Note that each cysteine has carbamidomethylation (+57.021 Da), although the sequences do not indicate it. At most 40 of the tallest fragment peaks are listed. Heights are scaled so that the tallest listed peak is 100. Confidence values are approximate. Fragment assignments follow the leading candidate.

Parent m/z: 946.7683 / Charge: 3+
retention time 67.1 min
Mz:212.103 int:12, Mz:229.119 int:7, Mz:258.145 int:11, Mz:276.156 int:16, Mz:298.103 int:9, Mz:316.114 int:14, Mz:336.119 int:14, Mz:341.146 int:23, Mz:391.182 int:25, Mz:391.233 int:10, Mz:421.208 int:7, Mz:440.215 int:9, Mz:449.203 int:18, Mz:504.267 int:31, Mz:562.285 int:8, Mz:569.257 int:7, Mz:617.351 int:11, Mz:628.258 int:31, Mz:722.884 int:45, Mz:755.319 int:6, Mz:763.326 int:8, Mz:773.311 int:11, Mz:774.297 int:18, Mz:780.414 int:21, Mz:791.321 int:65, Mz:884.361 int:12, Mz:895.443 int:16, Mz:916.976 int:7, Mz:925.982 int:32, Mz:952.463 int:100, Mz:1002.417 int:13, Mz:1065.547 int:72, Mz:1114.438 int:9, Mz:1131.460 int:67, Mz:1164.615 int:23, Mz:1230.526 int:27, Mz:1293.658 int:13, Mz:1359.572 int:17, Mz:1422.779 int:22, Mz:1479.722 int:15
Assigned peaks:
- y2, 276.156
- y3, 391.182
- y4, 504.267
- y5, 617.351
- y6, 780.414
- y7, 895.443
- y8, 952.463
- y9, 1065.547
- y10, 1164.615
- y11, 1293.658
- y13, 1479.722
- b2, 212.103
- b3, 341.146
- b6, 628.258
- b7, 791.321
- b9, 1002.417
- b10, 1131.460
- b11, 1230.526
- b12, 1359.572
- y2-H2O, 258.145
- b7-H2O, 773.311
- b7-NH3, 774.297
- b10-NH3, 1114.438
- a7, 763.326
- EV internal, 229.119
- EGE-H2O internal, 298.103
- EGE internal, 316.114
- GDY internal, 336.119
- PNEV internal, 440.215
- IGDY internal, 449.203
- PNEVE internal, 569.257
Ranking: {"NPETGEYPNEVEGEEVIGDYIIDEK": "good, 95%"}
Modifications: none
Chemical formula: C123H184N28O49
Intensity explained: 83%
Bond coverage: 18 of 24
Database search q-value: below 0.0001
Observed mass: 2837.283 Da

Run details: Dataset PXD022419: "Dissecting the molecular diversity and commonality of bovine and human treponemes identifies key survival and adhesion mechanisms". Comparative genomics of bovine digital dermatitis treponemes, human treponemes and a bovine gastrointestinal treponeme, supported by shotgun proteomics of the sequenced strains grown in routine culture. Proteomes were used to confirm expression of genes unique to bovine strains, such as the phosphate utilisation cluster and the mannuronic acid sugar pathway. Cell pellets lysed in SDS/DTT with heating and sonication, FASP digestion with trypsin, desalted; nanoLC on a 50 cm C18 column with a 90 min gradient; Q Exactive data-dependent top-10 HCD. Experimental condition: organism: Treponema phagedenis; material: cell pellet. The proteins were cleaved with trypsin. The instrument was Q Exactive.